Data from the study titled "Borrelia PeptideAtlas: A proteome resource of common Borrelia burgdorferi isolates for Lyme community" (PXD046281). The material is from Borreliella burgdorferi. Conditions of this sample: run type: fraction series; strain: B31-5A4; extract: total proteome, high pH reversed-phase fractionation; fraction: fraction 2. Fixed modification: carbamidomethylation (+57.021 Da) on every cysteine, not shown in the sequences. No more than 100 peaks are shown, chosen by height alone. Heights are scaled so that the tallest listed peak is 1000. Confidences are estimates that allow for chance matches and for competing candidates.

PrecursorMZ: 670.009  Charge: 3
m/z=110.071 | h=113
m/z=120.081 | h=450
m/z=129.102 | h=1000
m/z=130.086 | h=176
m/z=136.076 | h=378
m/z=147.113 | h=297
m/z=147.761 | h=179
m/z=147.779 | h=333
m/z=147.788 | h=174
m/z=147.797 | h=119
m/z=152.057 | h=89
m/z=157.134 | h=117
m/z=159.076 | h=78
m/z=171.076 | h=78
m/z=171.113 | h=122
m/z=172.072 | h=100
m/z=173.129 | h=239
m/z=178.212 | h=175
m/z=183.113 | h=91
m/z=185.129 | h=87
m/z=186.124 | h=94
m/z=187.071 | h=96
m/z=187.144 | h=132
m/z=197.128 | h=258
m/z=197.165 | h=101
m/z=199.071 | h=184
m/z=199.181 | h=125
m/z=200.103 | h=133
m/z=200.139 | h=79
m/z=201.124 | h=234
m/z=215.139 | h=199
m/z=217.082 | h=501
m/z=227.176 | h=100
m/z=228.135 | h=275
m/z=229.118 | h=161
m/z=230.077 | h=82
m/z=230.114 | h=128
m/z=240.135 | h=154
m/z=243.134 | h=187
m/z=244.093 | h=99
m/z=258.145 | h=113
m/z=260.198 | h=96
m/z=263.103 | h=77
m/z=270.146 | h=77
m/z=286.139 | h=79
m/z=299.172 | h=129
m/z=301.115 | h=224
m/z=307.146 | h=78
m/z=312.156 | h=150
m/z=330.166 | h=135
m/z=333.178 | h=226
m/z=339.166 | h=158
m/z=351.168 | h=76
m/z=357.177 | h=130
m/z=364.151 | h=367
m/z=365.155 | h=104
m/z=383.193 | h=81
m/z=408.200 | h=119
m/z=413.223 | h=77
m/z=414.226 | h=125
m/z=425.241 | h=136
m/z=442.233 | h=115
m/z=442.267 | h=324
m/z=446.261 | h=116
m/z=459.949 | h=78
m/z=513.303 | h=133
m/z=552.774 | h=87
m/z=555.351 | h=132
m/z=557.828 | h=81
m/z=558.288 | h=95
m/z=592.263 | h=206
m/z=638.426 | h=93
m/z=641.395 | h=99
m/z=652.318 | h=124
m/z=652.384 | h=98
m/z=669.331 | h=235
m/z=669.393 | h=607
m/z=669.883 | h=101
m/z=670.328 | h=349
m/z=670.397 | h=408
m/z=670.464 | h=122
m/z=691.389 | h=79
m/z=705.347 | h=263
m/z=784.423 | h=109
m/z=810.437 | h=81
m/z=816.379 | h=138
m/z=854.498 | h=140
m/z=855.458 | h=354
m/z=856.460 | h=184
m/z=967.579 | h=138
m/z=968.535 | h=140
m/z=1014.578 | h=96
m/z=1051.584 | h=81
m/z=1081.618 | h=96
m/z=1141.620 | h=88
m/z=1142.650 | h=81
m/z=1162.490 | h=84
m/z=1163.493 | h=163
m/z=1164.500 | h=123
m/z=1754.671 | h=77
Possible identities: no peptide assigned
Precursor neutral mass: 2007.005 Da